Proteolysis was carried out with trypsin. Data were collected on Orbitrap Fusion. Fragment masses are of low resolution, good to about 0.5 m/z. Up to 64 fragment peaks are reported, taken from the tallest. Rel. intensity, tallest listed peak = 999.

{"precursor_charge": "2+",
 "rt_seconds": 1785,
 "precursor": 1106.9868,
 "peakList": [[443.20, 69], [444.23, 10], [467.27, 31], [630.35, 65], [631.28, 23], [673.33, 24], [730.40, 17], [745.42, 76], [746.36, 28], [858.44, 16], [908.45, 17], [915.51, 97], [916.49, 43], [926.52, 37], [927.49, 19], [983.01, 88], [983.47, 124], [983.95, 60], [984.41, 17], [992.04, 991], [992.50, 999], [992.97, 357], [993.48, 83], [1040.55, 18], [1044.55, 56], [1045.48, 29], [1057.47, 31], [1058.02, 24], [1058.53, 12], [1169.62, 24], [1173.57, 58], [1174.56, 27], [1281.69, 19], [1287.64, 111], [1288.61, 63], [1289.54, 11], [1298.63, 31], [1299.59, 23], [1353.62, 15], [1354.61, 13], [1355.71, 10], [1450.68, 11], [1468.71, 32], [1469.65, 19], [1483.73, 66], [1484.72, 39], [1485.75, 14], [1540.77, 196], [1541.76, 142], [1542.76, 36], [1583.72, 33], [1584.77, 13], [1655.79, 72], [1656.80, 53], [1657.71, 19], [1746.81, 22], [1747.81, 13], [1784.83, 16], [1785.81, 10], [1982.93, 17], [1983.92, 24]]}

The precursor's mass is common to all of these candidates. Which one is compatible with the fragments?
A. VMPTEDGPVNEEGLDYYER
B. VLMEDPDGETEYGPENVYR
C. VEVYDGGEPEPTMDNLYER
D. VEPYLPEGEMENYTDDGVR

Answer: A (VMPTEDGPVNEEGLDYYER). The matched b and y ions number 25 for A, 1 for B, 4 for C and 2 for D.

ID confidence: 99%
Matched peaks:
- 467.27: y3
- 630.35: y4
- 745.42: y5
- 858.44: y6
- 915.51: y7
- 1044.55: y8
- 1173.57: y9
- 1287.64: y10
- 1483.73: y12
- 1540.77: y13
- 1655.79: y14
- 992.04: y17++
- 1057.47: y18++
- 673.33: b6
- 730.40: b7
- 926.52: b9
- 1040.55: b10
- 1169.62: b11
- 1298.63: b12
- 1468.71: b14
- 1583.72: b15
- 1746.81: b16
- 983.01: y17-H2O++
- 908.45: b9-H2O
- 1450.68: b14-H2O
- 631.28: y4 iso1
- 746.36: y5 iso1
- 916.49: y7 iso1
- 927.49: b9 iso1
- 1045.48: y8 iso1
- 1174.56: y9 iso1
- 1288.61: y10 iso1
- 1299.59: b12 iso1
- 1469.65: b14 iso1
- 1484.72: y12 iso1
- 1541.76: y13 iso1
- 1584.77: b15 iso1
- 1656.80: y14 iso1
- 1747.81: b16 iso1